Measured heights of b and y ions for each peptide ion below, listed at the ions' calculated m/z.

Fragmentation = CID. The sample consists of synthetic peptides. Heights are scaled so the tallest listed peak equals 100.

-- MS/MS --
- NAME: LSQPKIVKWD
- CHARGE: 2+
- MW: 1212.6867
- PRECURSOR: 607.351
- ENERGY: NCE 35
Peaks
201.123:3 b2+
320.124:48 y2+
329.182:5 b3+
334.211:2 b6++
383.745:1 b7++
426.235:4 b4+
443.263:12 y7++
448.219:31 y3+
507.293:10 y8++
540.832:100 b9++
547.287:22 y4+
550.809:52 y9++
554.330:3 b5+
660.372:10 y5+
667.414:23 b6+
766.482:51 b7+
788.466:5 y6+
885.519:100 y7+
894.577:71 b8+
1013.578:3 y8+
1080.656:2 b9+
1100.610:2 y9+

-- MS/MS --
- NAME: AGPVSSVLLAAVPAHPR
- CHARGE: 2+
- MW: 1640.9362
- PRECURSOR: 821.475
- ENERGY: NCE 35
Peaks
272.172:11 y2+
325.187:1 b4+
409.231:4 y3+
412.219:2 b5+
466.277:3 y9++
480.268:3 y4+
499.251:21 b6+
572.353:1 y11++
577.320:100 y5+
598.320:5 b7+
659.385:4 y13++
676.389:37 y6+
708.920:4 y14++
711.404:14 b8+
734.420:4 b16++
747.426:46 y7+
757.446:8 y15++
818.463:1 y8+
824.488:3 b9+
895.525:19 b10+
931.547:30 y9+
966.562:27 b11+
1044.631:26 y10+
1065.630:22 b12+
1143.700:11 y11+
1162.683:1 b13+
1230.732:4 y12+
1233.720:1 b14+
1317.764:5 y13+
1370.779:14 b15+
1416.832:2 y14+
1467.832:1 b16+
1513.885:1 y15+

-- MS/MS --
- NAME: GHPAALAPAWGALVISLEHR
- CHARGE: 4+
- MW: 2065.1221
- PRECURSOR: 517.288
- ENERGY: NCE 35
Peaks
175.119:3 y1+
185.440:1 y4+++
195.088:1 b2+
214.450:1 y5+++
217.611:1 b5++
221.114:1 y3++
252.145:1 y6+++
274.153:1 b6++
285.168:1 y7+++
292.140:1 b3+
309.672:18 b7++
312.178:1 y2+
321.172:1 y5++
322.863:1 y8+++
358.198:3 b8++
363.178:1 b4+
365.549:1 y10+++
393.716:5 b9++
427.248:3 y7++
427.575:3 y11+++
434.215:2 b5+
441.220:2 y3+
451.254:1 y12+++
483.605:100 y13+++
483.790:100 y8++
486.756:10 b10++
507.284:9 y14+++
547.299:13 b6+
550.785:1 b12++
592.337:1 y17+++
607.327:1 b13++
618.336:26 b7+
624.688:4 y18+++
640.859:12 y11++
641.337:12 y5+
670.374:2 y19+++
676.378:5 y12++
715.389:1 b8+
724.904:55 y13++
754.421:1 y6+
760.423:2 y14++
786.426:1 b9+
813.462:1 b17++
852.483:1 y16++
853.489:1 y7+
936.528:1 y18++
946.513:1 b19++
966.573:1 y8+
1037.610:1 y9+

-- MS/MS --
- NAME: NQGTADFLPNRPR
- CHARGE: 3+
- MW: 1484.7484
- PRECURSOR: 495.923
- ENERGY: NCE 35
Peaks
175.119:1 y1+
243.109:9 b2+
272.172:1 y2+
300.130:1 b3+
320.188:2 y5++
376.730:1 y6++
401.178:1 b4+
428.273:1 y3+
450.264:6 y7++
507.778:7 y8++
542.316:1 y4+
543.296:5 y9++
587.242:1 b6+
593.820:7 y10++
607.799:1 b11++
622.331:100 y11++
639.369:1 y5+
656.326:1 b12++
686.360:1 y12++
734.310:1 b7+
752.453:1 y6+
847.394:1 b8+
899.521:1 y7+
1014.548:1 y8+
1085.585:1 y9+

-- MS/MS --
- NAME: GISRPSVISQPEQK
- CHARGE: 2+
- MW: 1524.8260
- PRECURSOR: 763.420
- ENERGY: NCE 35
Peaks
258.145:6 b3+
275.171:7 y2+
349.203:1 b7++
404.214:1 y3+
414.246:6 b4+
415.224:1 y7++
449.261:1 b9++
464.759:1 y8++
501.267:41 y4+
511.299:1 b5+
513.291:1 b10++
556.801:1 y10++
561.817:1 b11++
598.331:1 b6+
626.338:2 b12++
629.325:1 y5+
634.852:2 y11++
678.367:4 y12++
690.367:3 b13++
697.399:10 b7+
716.357:15 y6+
810.483:22 b8+
829.441:6 y7+
897.515:10 b9+
928.510:1 y8+
1015.542:1 y9+
1025.574:100 b10+
1112.595:12 y10+
1122.627:1 b11+
1251.669:33 b12+
1268.696:1 y11+
1355.728:1 y12+
1379.728:11 b13+

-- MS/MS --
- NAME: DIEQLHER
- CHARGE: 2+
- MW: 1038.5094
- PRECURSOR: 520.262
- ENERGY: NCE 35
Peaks
175.119:13 y1+
229.118:25 b2+
277.656:1 y4++
304.162:35 y2+
341.685:8 y5++
358.161:16 b3+
406.206:62 y6++
433.206:1 b7++
441.220:100 y3+
462.749:81 y7++
486.219:18 b4+
554.305:64 y4+
599.304:25 b5+
682.363:57 y5+
736.362:30 b6+
811.406:73 y6+
865.405:28 b7+

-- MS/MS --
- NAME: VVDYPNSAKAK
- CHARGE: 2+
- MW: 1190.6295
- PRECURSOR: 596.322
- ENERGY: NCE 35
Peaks
199.144:10 b2+
218.150:3 y2+
309.682:1 y6++
314.171:37 b3+
346.245:2 y3+
358.208:10 y7++
417.282:2 y4+
439.740:37 y8++
477.234:10 b4+
497.254:46 y9++
523.269:1 b10++
546.788:24 y10++
574.287:2 b5+
618.357:4 y6+
688.330:1 b6+
715.410:100 y7+
775.362:1 b7+
846.399:3 b8+
878.473:28 y8+
974.494:3 b9+
993.500:62 y9+
1045.531:6 b10+
1092.568:1 y10+

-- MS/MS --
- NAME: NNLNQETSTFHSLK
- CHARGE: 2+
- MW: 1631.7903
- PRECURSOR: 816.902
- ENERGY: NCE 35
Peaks
229.093:2 b2+
260.197:2 y2+
342.177:24 b3+
347.229:20 y3+
410.222:1 y7++
456.220:10 b4+
484.288:26 y4+
525.267:1 y9++
584.279:13 b5+
589.296:4 y10++
631.356:27 y5+
643.792:2 b11++
646.318:23 y11++
687.308:3 b12++
702.859:66 y12++
713.321:12 b6+
732.404:28 y6+
743.850:8 b13++
759.881:27 y13++
819.436:3 y7+
901.401:3 b8+
920.484:82 y8+
1002.449:3 b9+
1049.526:72 y9+
1149.517:5 b10+
1177.585:44 y10+
1286.576:36 b11+
1291.628:100 y11+
1373.608:11 b12+
1404.712:17 y12+
1486.692:10 b13+

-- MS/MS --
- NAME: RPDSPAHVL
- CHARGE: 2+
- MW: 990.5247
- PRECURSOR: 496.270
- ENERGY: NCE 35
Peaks
220.137:1 y4++
228.614:1 b4++
231.170:3 y2+
254.161:3 b2+
277.140:1 b5++
312.179:1 y6++
368.229:3 y3+
369.188:8 b3+
381.188:100 b7++
418.219:1 y8++
430.722:80 b8++
456.220:1 b4+
536.319:1 y5+
553.273:1 b5+
623.351:6 y6+
624.310:15 b6+
738.378:2 y7+
761.369:12 b7+
835.431:1 y8+
860.437:1 b8+

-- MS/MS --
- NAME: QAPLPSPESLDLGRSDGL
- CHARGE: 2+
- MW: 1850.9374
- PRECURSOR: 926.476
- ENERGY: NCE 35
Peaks
297.156:1 b3+
304.150:1 y3+
391.182:1 y4+
410.240:4 b4+
473.254:1 y9++
507.293:1 b5+
547.283:3 y5+
581.291:1 y11++
594.325:6 b6+
604.305:11 y6+
629.817:7 y12++
673.333:1 y13++
717.389:19 y7+
721.860:87 y14++
731.388:2 b14++
774.904:2 b15++
778.402:3 y15++
820.420:3 b8+
826.928:100 y16++
832.416:25 y8+
832.418:25 b16++
860.929:5 b17++
862.447:4 y17++
945.500:3 y9+
1020.536:2 b10+
1032.532:9 y10+
1135.563:6 b11+
1161.575:1 y11+
1248.647:1 b12+
1258.627:28 y12+
1305.668:1 b13+
1345.659:4 y13+
1442.712:38 y14+
1461.770:1 b14+
1548.802:1 b15+
1555.796:1 y15+
1652.849:3 y16+

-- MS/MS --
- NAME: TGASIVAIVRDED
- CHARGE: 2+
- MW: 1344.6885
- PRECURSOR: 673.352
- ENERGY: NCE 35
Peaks
230.114:2 b3+
263.087:2 y2+
317.146:4 b4+
378.114:8 y3+
409.206:1 y7++
430.230:12 b5+
484.798:9 b10++
515.282:2 y9++
529.298:19 b6+
534.215:64 y4+
542.311:10 b11++
558.798:3 y10++
594.317:4 y11++
600.335:18 b7+
606.833:100 b12++
633.284:93 y5+
713.419:48 b8+
746.368:48 y6+
812.488:24 b9+
817.405:76 y7+
916.473:80 y8+
968.589:37 b10+
1029.557:11 y9+
1083.616:9 b11+
1116.589:8 y10+
1187.627:1 y11+
1212.658:1 b12+

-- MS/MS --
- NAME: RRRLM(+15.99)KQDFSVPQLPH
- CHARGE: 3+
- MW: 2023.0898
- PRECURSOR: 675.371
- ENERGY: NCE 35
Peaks
235.159:20 b3++
253.130:21 y2+
296.166:1 y5++
313.210:1 b2+
345.700:1 y6++
365.219:1 b5++
366.214:2 y3+
389.216:1 y7++
429.266:1 b6++
462.751:1 y8++
469.311:1 b3+
493.295:1 b7++
494.272:3 y4+
520.264:2 y9++
550.809:25 b8++
582.395:2 b4+
584.293:6 y10++
591.325:23 y5+
648.341:15 y11++
667.859:1 b10++
690.393:1 y6+
717.393:13 b11++
721.858:1 y12++
765.920:2 b12++
777.425:4 y7+
778.401:2 y13++
829.949:16 b13++
856.451:6 y14++
857.525:3 b6+
886.491:100 b14++
924.494:13 y8+
934.502:6 y15++
935.017:8 b15++
985.584:1 b7+
1039.521:1 y9+
1100.611:1 b8+
1167.579:1 y10+
1247.679:1 b9+
1555.794:1 y13+